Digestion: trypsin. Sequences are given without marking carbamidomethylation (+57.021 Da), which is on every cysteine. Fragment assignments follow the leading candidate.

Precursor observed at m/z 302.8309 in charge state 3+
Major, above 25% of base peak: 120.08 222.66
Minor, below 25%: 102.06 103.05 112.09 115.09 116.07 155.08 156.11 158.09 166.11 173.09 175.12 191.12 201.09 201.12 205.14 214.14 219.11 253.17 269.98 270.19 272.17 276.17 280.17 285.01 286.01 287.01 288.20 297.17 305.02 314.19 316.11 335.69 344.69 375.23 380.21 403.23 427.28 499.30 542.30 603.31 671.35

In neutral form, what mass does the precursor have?
905.471 Da; that is (m/z − 1.00728) times 3.

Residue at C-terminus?
Arginine, i.e. R.

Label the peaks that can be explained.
{"E immonium": 102.06, "R-NH3 immonium": 112.09, "F immonium": 120.08, "y1-NH3": 158.09, "y2^2": 166.11, "int. AE-CO": 173.09, "y1": 175.12, "a2": 191.12, "int. AE": 201.09, "y3-NH3^2": 214.14, "b2": 219.11, "y3^2": 222.66, "int. LR": 270.19, "y4^2": 280.17, "y2-NH3": 314.19, "int. AED": 316.11, "y5-H2O^2": 335.69, "y5^2": 344.69, "y6^2": 380.21, "y3-NH3": 427.28, "y4-NH3": 542.30, "y5-NH3": 671.35}

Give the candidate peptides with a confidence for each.
FAEDLRR, 99%

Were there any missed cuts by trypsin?
Yes, 1; the enzyme did not cut after R6.

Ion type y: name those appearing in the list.
y1, y2, y3, y4, y5 and y6.

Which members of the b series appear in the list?
b2.

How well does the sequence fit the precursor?
Calc. m/z 302.8312, error -1.1 ppm.